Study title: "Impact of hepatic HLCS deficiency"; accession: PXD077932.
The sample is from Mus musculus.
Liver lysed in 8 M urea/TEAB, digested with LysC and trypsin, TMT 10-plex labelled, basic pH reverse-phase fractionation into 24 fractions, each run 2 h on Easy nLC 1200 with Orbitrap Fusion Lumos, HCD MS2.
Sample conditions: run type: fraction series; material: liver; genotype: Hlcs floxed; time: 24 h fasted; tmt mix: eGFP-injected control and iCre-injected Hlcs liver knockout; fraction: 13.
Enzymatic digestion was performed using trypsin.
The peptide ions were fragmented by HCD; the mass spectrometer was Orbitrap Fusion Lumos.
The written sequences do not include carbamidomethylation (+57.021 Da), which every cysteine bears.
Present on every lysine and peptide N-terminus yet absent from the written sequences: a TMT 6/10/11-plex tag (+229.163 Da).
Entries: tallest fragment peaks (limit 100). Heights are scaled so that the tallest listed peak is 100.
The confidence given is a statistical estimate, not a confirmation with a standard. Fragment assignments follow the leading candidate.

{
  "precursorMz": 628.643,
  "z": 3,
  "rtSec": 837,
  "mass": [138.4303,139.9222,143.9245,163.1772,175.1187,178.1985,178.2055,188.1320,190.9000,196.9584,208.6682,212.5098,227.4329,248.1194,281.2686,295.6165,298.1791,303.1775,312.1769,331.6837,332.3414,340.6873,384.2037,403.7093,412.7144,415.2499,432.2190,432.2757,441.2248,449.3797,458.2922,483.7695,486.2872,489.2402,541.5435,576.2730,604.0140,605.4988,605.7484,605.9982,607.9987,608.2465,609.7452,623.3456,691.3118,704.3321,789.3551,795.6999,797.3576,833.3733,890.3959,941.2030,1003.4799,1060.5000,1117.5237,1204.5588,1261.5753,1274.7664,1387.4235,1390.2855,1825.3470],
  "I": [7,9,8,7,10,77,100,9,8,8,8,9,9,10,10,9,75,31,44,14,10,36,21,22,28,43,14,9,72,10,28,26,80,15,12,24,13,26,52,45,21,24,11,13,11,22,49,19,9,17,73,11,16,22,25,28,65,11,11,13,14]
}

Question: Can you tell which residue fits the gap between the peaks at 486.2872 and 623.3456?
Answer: Difference 137.0584, in line with histidine (H) (residue mass 137.0589).

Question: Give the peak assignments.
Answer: 175.1187 y1, 303.1775 y2, 432.2190 y3, 489.2402 y4, 576.2730 y5, 704.3321 y6, 833.3733 y7, 890.3959 y8, 1003.4799 y9, 1060.5000 y10, 1117.5237 y11, 1204.5588 y12, 1261.5753 y13, 415.2499 b2, 486.2872 b3, 623.3456 b4, 312.1769 b4^2, 340.6873 b5^2, 384.2037 b6^2, 412.7144 b7^2, 441.2248 b8^2, 691.3118 y14-NH3^2, 331.6837 b5-H2O^2, 403.7093 b7-H2O^2, 458.2922 a3

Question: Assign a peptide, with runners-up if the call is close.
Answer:
1. GQAHGSGGLGEQSGEQR (firm, 99%)